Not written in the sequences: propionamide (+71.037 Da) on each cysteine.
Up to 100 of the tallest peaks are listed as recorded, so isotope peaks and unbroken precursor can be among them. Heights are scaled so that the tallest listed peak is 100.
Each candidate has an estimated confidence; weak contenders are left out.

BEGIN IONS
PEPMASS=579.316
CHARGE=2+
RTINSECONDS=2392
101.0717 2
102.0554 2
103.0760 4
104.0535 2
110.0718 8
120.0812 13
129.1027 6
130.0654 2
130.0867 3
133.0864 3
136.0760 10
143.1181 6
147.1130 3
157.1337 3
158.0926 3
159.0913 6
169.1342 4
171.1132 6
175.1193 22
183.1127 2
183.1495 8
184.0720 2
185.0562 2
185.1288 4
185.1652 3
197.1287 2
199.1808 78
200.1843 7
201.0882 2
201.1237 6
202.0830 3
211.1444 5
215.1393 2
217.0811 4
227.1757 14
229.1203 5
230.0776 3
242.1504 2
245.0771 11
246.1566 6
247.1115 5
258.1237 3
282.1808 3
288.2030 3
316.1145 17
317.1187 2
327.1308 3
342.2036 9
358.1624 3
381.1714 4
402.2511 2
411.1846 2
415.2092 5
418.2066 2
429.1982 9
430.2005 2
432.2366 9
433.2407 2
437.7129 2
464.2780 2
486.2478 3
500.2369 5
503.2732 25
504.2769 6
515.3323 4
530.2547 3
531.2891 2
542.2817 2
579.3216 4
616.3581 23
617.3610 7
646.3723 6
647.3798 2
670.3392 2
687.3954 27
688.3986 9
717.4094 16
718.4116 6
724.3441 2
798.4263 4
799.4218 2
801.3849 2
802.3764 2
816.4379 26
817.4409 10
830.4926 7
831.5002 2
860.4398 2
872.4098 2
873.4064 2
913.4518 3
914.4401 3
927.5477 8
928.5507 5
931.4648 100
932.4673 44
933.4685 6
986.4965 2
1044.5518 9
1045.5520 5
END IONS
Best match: LIDEAIAWAR (highly likely)
PTMs: none
Matched intensity: 72%
Stretches of unproven order: none
Fragment annotation: 102.06 [Imm-E], 157.13 [int AI-CO], 158.09 [y1-NH3], 159.09 [Imm-W], 175.12 [y1], 185.13 [int AI], 199.18 [a2], 200.18 [a2 isotope], 201.09 [int EA], 201.12 [int ID-CO], 217.08 [int DE-CO], 227.18 [b2], 229.12 [int ID], 245.08 [int DE], 246.16 [y2], 258.12 [int AW], 316.11 [int DEA], 317.12 [int DEA isotope], 342.20 [b3], 358.16 [int IDE], 415.21 [y3-NH3], 429.20 [int IDEA], 430.20 [int IDEA isotope], 432.24 [y3], 433.24 [y3 isotope], 486.25 [y4-NH3], 503.27 [y4], 504.28 [y4 isotope], 542.28 [b5], 579.32 [prec++], 616.36 [y5], 617.36 [y5 isotope], 687.40 [y6], 688.40 [y6 isotope], 798.43 [y7-H2O], 816.44 [y7], 817.44 [y7 isotope], 913.45 [y8-H2O], 914.44 [y8-NH3], 931.46 [y8], 932.47 [y8 isotope], 933.47 [y8 2nd isotope], 1044.55 [y9], 1045.55 [y9 isotope]

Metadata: The protein sample was treated with trypsin for digestion. Instrument of acquisition: Q Exactive.